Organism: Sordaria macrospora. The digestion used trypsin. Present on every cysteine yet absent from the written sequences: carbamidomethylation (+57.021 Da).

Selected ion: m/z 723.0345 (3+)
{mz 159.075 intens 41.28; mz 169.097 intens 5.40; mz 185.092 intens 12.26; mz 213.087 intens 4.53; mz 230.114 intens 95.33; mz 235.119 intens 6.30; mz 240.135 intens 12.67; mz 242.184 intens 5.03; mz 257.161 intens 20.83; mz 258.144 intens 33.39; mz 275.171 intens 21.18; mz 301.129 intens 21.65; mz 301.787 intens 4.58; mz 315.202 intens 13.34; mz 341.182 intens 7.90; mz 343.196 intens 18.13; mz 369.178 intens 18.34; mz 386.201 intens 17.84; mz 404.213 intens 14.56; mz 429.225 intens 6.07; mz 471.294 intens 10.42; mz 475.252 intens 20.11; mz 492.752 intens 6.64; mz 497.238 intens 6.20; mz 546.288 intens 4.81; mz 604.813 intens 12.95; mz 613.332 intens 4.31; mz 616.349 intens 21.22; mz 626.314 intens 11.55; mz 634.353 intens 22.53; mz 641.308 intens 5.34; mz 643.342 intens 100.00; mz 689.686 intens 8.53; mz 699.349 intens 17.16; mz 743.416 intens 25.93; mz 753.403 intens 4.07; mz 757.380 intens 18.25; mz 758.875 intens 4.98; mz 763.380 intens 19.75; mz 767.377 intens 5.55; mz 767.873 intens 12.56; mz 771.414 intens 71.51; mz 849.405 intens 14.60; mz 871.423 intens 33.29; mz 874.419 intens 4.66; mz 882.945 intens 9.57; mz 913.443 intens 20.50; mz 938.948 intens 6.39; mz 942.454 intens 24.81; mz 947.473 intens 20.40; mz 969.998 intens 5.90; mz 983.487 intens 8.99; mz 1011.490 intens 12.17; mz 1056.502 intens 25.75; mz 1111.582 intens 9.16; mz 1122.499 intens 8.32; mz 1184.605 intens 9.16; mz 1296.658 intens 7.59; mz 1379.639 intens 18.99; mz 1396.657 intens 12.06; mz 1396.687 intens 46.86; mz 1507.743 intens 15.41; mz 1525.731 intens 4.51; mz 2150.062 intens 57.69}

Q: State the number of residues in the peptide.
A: 20 residues long.

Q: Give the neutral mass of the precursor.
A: By the relation M = (m/z − 1.00728) × 3, M is 2166.082 Da.

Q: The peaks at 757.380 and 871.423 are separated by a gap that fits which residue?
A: With a residue mass of 114.043, asparagine (N) matches the gap of 114.043.

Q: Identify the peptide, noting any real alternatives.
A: TGALKYHPDKNANNPAAEQK, 99%

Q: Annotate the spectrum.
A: 643.342 y6 | 230.114 b3 | 771.414 b7 | 1396.687 y13 | 159.075 b2 | 258.144 y2-NH3 | 871.423 y8 | 743.416 a7 | 1056.502 y10 | 942.454 y9 | 634.353 b6 | 301.129 internal-YH | 616.349 b6-H2O | 275.171 y2 | 257.161 y2-H2O | 475.252 y4 | 1379.639 y13-NH3 | 369.178 internal-PAAE | 757.380 y7 | 343.196 b4 | 386.201 y3-H2O | 1507.743 b14-NH3 | 404.213 y3 | 315.202 a4 | 604.813 b11-NH3++ | 240.135 internal-PAA | 185.092 internal-PD-CO | 626.314 y6-NH3 | 471.294 b5 | 1111.582 b10 | 1184.605 y11 | 983.487 b9 | 341.182 internal-PDK | 1296.658 b12 | 235.119 internal-HP | 497.238 internal-PAAEQ | 429.225 internal-KYH | 767.377 y14++ | 169.097 internal-PA | 641.308 y12-H2O++ | 242.184 internal-LK | 758.875 y14-NH3++ | 546.288 y5 | 213.087 internal-PD | 613.332 b11++ | 753.403 b7-H2O

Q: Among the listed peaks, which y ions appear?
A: y2, y3, y4, y5, y6, y7, y8, y9, y10, y11, y13 and y14.